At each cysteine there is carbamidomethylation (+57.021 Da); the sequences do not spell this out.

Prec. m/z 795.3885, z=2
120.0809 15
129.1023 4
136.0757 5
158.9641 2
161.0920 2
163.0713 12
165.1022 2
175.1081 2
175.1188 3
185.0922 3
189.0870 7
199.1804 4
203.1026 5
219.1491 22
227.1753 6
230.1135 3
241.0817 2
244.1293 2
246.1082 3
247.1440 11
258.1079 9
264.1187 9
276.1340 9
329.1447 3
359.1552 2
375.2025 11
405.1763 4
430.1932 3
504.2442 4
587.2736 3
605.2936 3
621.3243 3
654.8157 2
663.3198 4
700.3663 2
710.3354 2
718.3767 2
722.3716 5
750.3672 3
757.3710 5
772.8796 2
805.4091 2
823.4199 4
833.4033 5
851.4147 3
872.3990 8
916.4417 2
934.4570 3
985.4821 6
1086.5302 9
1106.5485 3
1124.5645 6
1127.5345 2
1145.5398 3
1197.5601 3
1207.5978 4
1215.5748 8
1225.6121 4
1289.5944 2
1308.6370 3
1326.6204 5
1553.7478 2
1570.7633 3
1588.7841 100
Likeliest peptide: VFQETLDKYTTTSG
Estimated confidence: high, 99%
Competing matches: nothing close
Modified residues: none | Molecular formula: C70H108N16O26 | Explained intensity: 55% | Bond coverage: 10 of 13 | From protein: Thioredoxin domain-containing protein (NVIE_010760, A0A060HIE3) | Order not fixed by the main ion series: V1-F2, K8-Y9, S13-G14
Assigned peaks:
ion	m/z
imm(F)	120.0809
imm(Y)	136.0757
int. TS-CO	161.0920
y2	163.0713
int. TT-CO	175.1081
int. TT-H2O	185.0922
int. TS	189.0870
int. TT	203.1026
a2	219.1491
int. QE-CO	230.1135
int. DK	244.1293
y3-H2O	246.1082
b2	247.1440
int. QE	258.1079
y3	264.1187
int. FQ	276.1340
int. QET	359.1552
b3	375.2025
int. FQE	405.1763
b4	504.2442
b5	605.2936
y12-H2O^2	663.3198
b6-H2O	700.3663
b6	718.3767
y7	757.3710
a7	805.4091
b7	833.4033
y8	872.3990
y9	985.4821
y10	1086.5302
b9-H2O	1106.5485
b9	1124.5645
y11-H2O	1197.5601
b10-H2O	1207.5978
y11	1215.5748
b10	1225.6121
b11-H2O	1308.6370

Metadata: Biological source: Nitrososphaera viennensis EN76. The sample: strain: EN76; material: membrane fraction; medium: freshwater medium with ammonium chloride and pyruvate; setting: continuous bioreactor culture; extract: n-dodecyl-beta-D-maltoside solubilised membrane proteins, gel bands. The proteins underwent trypsin digestion. Data acquired on Q Exactive HF. Peaks come from MaxQuant's processed lists, in which most multiply charged fragments are given as 1+.